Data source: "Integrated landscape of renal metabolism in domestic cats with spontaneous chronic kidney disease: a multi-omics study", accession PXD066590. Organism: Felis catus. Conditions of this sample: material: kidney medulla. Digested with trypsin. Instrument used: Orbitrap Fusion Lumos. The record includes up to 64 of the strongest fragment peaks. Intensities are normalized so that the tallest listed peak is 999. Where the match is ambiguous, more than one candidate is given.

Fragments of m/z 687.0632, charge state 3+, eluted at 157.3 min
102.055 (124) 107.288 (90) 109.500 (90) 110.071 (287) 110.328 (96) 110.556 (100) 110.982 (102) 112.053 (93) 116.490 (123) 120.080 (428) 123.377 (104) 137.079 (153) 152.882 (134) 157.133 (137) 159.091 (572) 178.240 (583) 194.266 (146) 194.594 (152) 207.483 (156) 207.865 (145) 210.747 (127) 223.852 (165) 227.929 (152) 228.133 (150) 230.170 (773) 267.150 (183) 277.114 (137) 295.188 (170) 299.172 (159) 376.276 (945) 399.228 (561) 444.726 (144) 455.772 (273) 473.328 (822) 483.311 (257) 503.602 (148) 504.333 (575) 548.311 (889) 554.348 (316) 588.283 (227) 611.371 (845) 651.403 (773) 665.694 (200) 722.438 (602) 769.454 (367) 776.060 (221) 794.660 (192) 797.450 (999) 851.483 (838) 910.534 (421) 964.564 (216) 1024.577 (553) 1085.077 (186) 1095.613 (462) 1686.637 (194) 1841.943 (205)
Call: (+229.16)-GPVAGWLNALEAFQK(+229.16) (confidence 99%)
Mods: a TMT 6/10/11-plex tag on the N-terminus and a TMT 6/10/11-plex tag on K15
Error: +0.5 ppm
Intensity explained: 57%
Bond coverage: 12 of 14
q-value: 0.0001
Protein: Cytosolic non-specific dipeptidase (CNDP2, A0ABI7X4T6)
Location: 135-149
Species: Felis catus
Measured neutral mass: 2058.168 Da
Order not shown by the fragments: G1-V3
Marked peaks:
* 376.276 = y1
* 504.333 = y2
* 651.403 = y3
* 722.438 = y4
* 851.483 = y5
* 964.564 = y6
* 483.311 = b3
* 554.348 = b4
* 611.371 = b5
* 797.450 = b6
* 910.534 = b7
* 1024.577 = b8
* 1095.613 = b9
* 769.454 = a6
* 228.133 = internal LN
* 299.172 = internal LNA
* 102.055 = immonium E
* 120.080 = immonium F
* 159.091 = immonium W
* 230.170 = cleaved tag